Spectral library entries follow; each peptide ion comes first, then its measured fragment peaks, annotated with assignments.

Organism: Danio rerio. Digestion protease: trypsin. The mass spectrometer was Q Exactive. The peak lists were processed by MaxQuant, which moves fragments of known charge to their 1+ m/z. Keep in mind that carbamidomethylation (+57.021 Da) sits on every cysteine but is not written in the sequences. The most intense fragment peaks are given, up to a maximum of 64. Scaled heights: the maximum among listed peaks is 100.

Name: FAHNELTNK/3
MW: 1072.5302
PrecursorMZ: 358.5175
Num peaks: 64
102.055 9 imm. E
103.054 5
110.071 19 imm. H
120.081 100 imm. F
129.102 32 y1-H2O
130.086 14 y1-NH3
136.076 3
147.113 27 y1
159.113 9
166.061 3
169.133 4
175.119 2
181.109 5 int. AH-CO
185.165 2
187.107 5
191.118 2 a2
192.076 6
197.128 11
199.180 8
200.139 3
209.104 17 int. AH
216.097 4 int. TN
225.122 2
226.118 10
234.144 3
244.092 4 int. NE
244.128 3 y2-NH3
244.165 4
252.109 5 int. HN
261.155 12 y2
323.146 4 int. AHN
327.166 2
341.182 2
342.675 3
343.234 3
345.178 3 y3-NH3
350.205 10
356.171 8 b3
362.203 17 y3
363.194 5
381.152 3 int. HNE
429.252 2
430.265 5
452.188 4 int. AHNE
454.265 2
470.215 3 b4
475.286 5 y4
476.276 2
489.265 4
528.320 4
529.310 4
565.273 2
571.260 8 a5
599.256 12 b5
602.345 3
626.363 9
649.307 5
667.320 7
718.371 10 y6
838.409 3 y7-NH3
855.427 11 y7
891.428 4
909.445 2 y8-NH3
926.466 16 y8
How sure: 99%

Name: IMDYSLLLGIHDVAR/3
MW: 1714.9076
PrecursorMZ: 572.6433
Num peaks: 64
101.071 11
102.055 13
104.053 9 imm. M
110.071 23 imm. H
120.081 89
129.066 7
129.102 21
130.086 18
136.076 51 imm. Y
143.118 8
147.076 7
147.113 26
157.076 9
157.133 14
159.092 9
169.133 100
173.128 14
175.119 27 y1
183.149 17
185.128 8
185.165 7
187.107 10
191.117 12
197.128 27
199.181 10
201.123 25
211.144 16
215.139 8
216.122 12
217.137 61 a2
219.113 7
242.149 8
243.096 10
245.133 10 b2
251.103 22
263.140 13
279.097 9
283.111 8
310.212 12
314.207 8 int. SLL
343.208 12
345.225 12 y3
348.118 18 int. DYS-H2O
359.193 7
360.158 10 b3
366.129 11 int. DYS
384.211 8 y7^2
460.252 7 y4
461.202 11
556.320 10
597.307 25 y5
671.345 14
710.384 9 y6
721.426 10
767.414 87 y7
834.507 34
880.498 67 y8
933.570 21
993.580 39 y9
1030.618 11
1030.629 59
1106.669 7 y10
1193.683 6 y11
1471.763 11 y13
How sure: 99%

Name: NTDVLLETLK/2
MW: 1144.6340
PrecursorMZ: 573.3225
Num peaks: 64
101.071 13
102.055 16 imm. E
110.072 23
120.081 73
129.066 19
129.102 40 y1-H2O
130.086 28 y1-NH3
136.076 26
143.081 38
143.118 10
147.113 48 y1
157.133 10
159.091 10
169.133 16
171.076 41
171.112 11
175.119 20
181.061 9
185.128 8
188.103 58 a2
191.118 20
197.128 31
198.087 12 b2-H2O
199.072 21 b2-NH3
199.180 12
213.087 9
215.102 12
215.139 92
216.098 64 b2
217.081 14
219.113 14
221.128 83
227.175 10
243.134 55
249.122 15
260.197 18 y2
313.114 19 b3-H2O
314.099 11 b3-NH3
326.135 8
326.171 9
328.185 22 int. DVL
331.124 27 b3
361.244 28 y3
490.288 25 y4
541.342 15
559.380 20
603.370 62 y5
605.342 28
711.343 9
716.454 88 y6
726.429 32
755.500 100
790.421 27
815.526 34 y7
816.460 14
816.509 10
826.369 13
839.504 15
897.409 30
903.499 15
930.549 82 y8
1041.573 19
1082.597 16
1159.609 12
How sure: 99%

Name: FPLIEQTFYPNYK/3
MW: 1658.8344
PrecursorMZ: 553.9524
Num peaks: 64
101.071 8 imm. Q
102.055 5 imm. E
103.055 3
110.072 7
119.049 3
120.081 100 imm. F
129.102 10 y1-H2O
130.087 4 y1-NH3
136.076 52 imm. Y
143.118 3
147.113 10 y1
157.097 2
159.092 8
166.086 4
167.082 4
171.113 2
177.102 7
183.149 8 int. PL-CO
185.092 3
185.165 3
186.087 3
191.118 3
199.180 4
201.123 5
211.144 11 int. PL
212.103 16 int. PN
213.086 3
217.134 4 a2
221.128 13 int. TF-CO
223.107 3
240.098 2
243.096 2
244.166 6
245.129 6 b2
249.123 7 int. TF
251.150 4
283.145 3
286.156 3
312.156 2
324.228 3 int. PLI
358.210 7 b3
375.165 9 int. YPN
407.192 3 y3-NH3
424.217 4 y3
443.301 5 a4
453.270 3 int. PLIE
471.296 6 b4
504.246 4 y4-NH3
520.325 5
521.270 62 y4
545.289 5
557.367 2
600.343 8 b5
617.365 3
619.344 14
633.409 4
684.334 27 y5
728.395 4 b6
783.437 6
811.430 9 b7-H2O
829.441 3 b7
831.404 6 y6
843.450 2
932.445 3 y7
How sure: 99%

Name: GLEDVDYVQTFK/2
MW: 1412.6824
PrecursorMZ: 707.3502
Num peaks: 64
101.071 29 imm. Q
102.055 25 imm. E
110.072 40
120.081 65 imm. F
127.087 15
129.102 83 y1-H2O
130.086 19 y1-NH3
136.076 100 imm. Y
143.118 85 a2
147.113 43 y1
155.082 25
157.133 18
159.092 20
171.113 51 b2
173.129 39
175.119 35
178.064 14
183.113 11
183.149 15
185.092 10
185.128 14
185.164 23
187.144 10
197.128 10
199.180 77
201.123 23
213.087 17
213.160 11
215.139 15
217.082 12
223.107 9
226.154 34
227.175 80
228.134 22
243.134 11
245.077 10
248.161 34
283.176 20
284.124 17
294.181 9 y2
298.212 65
383.301 13
395.228 12 y3
411.297 17
415.184 12 b4
495.720 19
579.261 12
608.338 16
620.281 9
721.420 13
778.356 13
785.408 12
855.932 15
897.474 11
900.445 37 y7
909.573 14
912.467 14
924.446 10
990.436 30
1114.534 16 y9
1123.557 21
1315.592 28
1597.771 28
1894.962 41
How sure: 99%